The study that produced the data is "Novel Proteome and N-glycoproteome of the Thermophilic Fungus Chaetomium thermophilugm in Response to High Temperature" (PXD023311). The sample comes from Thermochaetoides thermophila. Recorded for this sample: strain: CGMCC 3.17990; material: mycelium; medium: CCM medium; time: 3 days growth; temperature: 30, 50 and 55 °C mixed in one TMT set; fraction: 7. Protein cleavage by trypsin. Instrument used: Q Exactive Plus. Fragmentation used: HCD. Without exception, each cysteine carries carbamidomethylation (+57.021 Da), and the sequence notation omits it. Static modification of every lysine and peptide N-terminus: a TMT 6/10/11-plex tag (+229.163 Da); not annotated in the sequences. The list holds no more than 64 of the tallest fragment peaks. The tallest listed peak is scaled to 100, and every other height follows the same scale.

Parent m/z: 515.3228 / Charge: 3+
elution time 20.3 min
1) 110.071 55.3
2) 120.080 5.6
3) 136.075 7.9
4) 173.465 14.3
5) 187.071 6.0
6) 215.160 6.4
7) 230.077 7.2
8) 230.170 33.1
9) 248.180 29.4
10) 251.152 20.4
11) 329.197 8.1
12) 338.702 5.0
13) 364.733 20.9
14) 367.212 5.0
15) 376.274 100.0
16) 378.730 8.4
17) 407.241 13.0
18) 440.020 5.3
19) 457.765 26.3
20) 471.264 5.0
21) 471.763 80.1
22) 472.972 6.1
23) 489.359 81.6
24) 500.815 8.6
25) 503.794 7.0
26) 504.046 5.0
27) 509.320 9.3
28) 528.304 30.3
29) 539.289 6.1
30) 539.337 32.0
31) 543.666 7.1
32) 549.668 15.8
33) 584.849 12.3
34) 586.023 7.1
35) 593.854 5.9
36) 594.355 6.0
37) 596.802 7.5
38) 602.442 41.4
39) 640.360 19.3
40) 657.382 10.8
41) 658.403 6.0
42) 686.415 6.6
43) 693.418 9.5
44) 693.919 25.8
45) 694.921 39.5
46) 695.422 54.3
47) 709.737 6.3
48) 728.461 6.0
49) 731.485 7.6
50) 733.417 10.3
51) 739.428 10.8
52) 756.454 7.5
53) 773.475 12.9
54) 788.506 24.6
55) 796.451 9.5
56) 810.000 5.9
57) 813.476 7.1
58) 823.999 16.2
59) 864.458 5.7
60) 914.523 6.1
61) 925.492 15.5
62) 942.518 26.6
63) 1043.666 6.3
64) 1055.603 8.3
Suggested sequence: RDVGVGELLK 0.99
Molecular formula: C63[13C]8H124N16[15N]2O19 | Monoisotopic mass: 1542.9499 Da | Precursor mass error: -2.2 ppm | Intensity explained: 55% | Cleavages seen: 7 of 9 | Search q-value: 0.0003 | Source protein: ABC transporter domain-containing protein (CTHT_0061890, G0SFF8) | Organism: Chaetomium thermophilum | Order not shown by the fragments: R1-D2, V3-G4
Assignments: 376.27 y1; 489.36 y2; 602.44 y3; 731.49 y4; 788.51 y5; 1043.67 y8; 251.15 b2^2; 657.38 b4; 329.20 b4^2; 756.45 b5; 378.73 b5^2; 813.48 b6; 407.24 b6^2; 942.52 b7; 471.76 b7^2; 1055.60 b8; 528.30 b8^2; 584.85 b9^2; 640.36 b4-NH3; 739.43 b5-NH3; 796.45 b6-NH3; 925.49 b7-NH3; 728.46 a5; 914.52 a7; 509.32 parent-H2O^3; 187.07 int. GE; 230.17 tag ion